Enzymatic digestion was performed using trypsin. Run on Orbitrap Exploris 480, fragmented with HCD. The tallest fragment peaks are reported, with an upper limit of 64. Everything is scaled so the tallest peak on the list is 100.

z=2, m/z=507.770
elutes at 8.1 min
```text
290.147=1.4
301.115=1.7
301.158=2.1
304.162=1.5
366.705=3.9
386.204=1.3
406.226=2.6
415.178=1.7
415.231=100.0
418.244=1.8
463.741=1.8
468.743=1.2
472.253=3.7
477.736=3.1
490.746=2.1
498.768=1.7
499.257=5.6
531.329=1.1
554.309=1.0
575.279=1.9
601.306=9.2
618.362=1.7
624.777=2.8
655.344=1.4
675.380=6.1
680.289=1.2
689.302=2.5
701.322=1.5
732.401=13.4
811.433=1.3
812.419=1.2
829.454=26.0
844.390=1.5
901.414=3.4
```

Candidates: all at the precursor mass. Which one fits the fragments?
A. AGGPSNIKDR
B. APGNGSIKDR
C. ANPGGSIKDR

C, namely ANPGGSIKDR. The number of matched b and y ions is 8 for A, 6 for B and 10 for C.

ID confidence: 99%
Peak labels:
ion	m/z
y(2)	290.15
y(7)^2	366.71
y(8)-H2O^2	406.23
y(8)^2	415.23
y(3)	418.24
y(9)-NH3^2	463.74
y(9)^2	472.25
precursor-H2O^2	498.77
precursor-NH3^2	499.26
y(4)	531.33
y(5)	618.36
y(6)	675.38
y(7)	732.40
y(8)	829.45